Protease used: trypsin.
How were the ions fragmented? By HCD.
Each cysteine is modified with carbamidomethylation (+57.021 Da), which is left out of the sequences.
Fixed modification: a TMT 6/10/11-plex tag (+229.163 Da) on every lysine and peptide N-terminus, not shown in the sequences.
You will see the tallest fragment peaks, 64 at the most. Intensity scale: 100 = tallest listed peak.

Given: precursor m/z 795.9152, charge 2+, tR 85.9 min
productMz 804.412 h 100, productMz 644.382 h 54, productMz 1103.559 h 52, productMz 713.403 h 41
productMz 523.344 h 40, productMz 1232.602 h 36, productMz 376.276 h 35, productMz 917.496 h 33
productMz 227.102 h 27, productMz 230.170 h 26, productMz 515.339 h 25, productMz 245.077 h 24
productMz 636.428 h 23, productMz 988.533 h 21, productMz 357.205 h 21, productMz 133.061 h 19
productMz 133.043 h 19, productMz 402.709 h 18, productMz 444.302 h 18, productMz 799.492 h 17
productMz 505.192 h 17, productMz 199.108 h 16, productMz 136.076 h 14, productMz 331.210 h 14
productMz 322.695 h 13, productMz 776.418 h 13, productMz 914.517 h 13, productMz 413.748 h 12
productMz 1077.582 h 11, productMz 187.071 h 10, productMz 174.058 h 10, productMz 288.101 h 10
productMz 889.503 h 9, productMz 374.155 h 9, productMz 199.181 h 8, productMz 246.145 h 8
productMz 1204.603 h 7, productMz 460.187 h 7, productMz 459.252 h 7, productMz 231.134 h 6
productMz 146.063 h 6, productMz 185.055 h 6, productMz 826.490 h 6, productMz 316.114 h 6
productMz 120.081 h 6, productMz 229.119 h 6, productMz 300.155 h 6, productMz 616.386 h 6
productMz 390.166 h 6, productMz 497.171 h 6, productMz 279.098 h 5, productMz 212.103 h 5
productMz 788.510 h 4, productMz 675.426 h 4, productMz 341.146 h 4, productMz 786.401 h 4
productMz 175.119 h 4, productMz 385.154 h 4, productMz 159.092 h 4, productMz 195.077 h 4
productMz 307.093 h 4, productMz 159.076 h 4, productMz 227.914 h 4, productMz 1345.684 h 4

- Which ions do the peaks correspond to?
  y1 133.061
y2 246.145
b2 444.302
b3 515.339
b4 644.382
b5 804.412
b6 917.496
b7 988.533
b8 1103.559
b9 1232.602
b10 1345.684
y2-NH3 229.119
b5-H2O 786.401
a4 616.386
a5 776.418
a6 889.503
a9 1204.603
int LAD 300.155
int ADE 316.114
int CLAD 460.187
immonium C(cam) 133.043
tag ion 230.170

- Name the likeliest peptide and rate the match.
  TIAECLADELIN
Probability: 99%

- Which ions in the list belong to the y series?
  y1 and y2.

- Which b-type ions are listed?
  b2, b3, b4, b5, b6, b7, b8, b9 and b10.